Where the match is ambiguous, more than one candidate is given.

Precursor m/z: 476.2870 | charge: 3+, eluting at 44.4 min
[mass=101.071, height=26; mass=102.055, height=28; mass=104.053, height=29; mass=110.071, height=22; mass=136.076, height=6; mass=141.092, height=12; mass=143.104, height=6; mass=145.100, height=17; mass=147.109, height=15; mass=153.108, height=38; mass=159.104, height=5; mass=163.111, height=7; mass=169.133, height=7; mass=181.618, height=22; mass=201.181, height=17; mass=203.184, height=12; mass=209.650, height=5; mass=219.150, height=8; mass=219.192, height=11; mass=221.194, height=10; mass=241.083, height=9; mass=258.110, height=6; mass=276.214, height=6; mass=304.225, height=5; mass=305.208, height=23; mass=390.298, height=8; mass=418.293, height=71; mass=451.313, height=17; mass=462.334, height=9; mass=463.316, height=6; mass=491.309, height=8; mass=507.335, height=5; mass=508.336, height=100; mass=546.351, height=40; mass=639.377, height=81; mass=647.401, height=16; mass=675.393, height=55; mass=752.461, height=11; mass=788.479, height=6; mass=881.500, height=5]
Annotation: 451.31 = y_1 +K[iTRAQ8plex], 508.34 = y_2 +G, 639.38 = y_3 +M, 752.46 = y_4 +I, 881.50 = y_5 +E, 546.35 = b_2 +[iTRAQ8plex]-QL, 675.39 = b_3 +E, 788.48 = b_4 +I, 491.31 = y_2-17, 647.40 = a_3, 101.07 = Q immonium, 102.06 = E immonium, 104.05 = M immonium, 305.21 = tag ion
Rank 1: [iTRAQ8plex]-QLEIMGK[iTRAQ8plex] (0.75) or [iTRAQ8plex]-LQEIMGK[iTRAQ8plex] (0.20)
The peaks leave doubt about the order of one residue pair.
Precursor neutral mass: 1425.839 Da

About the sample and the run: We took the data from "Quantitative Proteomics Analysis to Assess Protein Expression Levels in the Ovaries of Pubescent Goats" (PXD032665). Origin (species): Capra hircus. Ovarian proteins extracted, trypsin digested, iTRAQ labelled and pooled; Easy-nLC 1200 C18 nano-LC (60 min gradient) coupled to Orbitrap Exploris 480, nano-ESI positive, data-dependent acquisition with HCD. Proteins were digested with trypsin.